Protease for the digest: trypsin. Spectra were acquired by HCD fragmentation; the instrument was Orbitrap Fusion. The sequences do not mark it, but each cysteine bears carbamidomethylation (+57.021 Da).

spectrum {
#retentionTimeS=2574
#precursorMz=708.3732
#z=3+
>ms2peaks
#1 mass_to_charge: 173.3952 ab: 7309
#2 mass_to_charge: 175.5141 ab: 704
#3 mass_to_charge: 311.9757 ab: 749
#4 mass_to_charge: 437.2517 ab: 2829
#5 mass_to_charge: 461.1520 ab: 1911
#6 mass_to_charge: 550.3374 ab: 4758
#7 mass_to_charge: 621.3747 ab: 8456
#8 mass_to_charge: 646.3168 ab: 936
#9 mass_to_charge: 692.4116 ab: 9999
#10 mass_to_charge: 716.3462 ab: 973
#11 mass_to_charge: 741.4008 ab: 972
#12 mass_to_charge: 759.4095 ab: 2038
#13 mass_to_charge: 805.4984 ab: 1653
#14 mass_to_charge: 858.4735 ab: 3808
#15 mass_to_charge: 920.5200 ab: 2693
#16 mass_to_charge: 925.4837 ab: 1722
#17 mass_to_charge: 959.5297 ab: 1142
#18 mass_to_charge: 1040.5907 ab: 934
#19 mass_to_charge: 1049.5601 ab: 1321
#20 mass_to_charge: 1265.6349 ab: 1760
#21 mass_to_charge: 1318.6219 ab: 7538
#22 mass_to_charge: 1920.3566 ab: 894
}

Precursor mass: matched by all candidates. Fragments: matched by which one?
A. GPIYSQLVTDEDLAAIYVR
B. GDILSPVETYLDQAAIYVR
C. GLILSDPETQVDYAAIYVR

Option A.

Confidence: 0.99
Interpreted peaks: y(3) (437.2517); TDED internal (461.1520); y(4) (550.3374); y(5) (621.3747); b(6) (646.3168); y(6) (692.4116); b(7)-H2O (741.4008); b(7) (759.4095); y(7) (805.4984); b(8) (858.4735); y(8) (920.5200); b(9) (959.5297); y(9) (1049.5601); y(11) (1265.6349); b(12) (1318.6219)